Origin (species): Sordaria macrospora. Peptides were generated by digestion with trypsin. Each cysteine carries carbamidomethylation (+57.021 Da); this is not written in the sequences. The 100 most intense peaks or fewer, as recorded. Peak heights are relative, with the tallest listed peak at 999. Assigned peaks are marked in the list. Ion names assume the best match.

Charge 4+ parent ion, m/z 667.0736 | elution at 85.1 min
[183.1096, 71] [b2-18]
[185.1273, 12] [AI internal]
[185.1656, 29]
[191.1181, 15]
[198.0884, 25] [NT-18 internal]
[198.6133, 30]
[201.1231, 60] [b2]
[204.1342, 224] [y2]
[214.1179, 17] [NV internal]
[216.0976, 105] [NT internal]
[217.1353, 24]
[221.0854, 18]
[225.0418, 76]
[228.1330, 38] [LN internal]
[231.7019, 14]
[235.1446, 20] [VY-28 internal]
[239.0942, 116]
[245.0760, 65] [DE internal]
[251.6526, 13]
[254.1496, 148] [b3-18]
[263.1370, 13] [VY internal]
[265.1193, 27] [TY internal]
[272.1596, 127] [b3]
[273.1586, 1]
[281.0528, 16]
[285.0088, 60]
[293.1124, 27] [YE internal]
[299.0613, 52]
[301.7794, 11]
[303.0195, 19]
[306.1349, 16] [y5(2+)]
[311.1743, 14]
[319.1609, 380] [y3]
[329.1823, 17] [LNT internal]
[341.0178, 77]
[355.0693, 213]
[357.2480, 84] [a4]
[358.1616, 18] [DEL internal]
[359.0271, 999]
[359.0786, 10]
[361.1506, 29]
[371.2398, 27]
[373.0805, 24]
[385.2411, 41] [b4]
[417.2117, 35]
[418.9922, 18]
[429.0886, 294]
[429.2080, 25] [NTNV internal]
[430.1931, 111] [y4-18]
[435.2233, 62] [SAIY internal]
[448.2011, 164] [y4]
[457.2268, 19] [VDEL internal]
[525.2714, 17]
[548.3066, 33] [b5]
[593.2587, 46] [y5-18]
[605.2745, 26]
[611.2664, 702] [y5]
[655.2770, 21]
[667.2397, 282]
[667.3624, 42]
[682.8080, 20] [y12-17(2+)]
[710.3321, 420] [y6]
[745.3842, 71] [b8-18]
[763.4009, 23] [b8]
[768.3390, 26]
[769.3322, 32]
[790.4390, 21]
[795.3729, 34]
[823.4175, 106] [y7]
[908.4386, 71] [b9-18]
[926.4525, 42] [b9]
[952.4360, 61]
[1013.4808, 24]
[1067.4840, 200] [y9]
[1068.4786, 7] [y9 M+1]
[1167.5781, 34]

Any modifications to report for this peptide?
Yes (deamidation on N22).

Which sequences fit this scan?
LSAIYGGTYMLNTNVDELVYEN[+0.9840]GK 99%

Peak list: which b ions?
b2, b3, b4, b5, b8 and b9.

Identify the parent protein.
Rab GDP dissociation inhibitor (SMACR_01701, A0A8S9A132), residues 253 to 276.

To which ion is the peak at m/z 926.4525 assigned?
The ion b9 gives the peak at m/z 926.4525; it corresponds to the first 9 residues (LSAIYGGTY), charge 1+.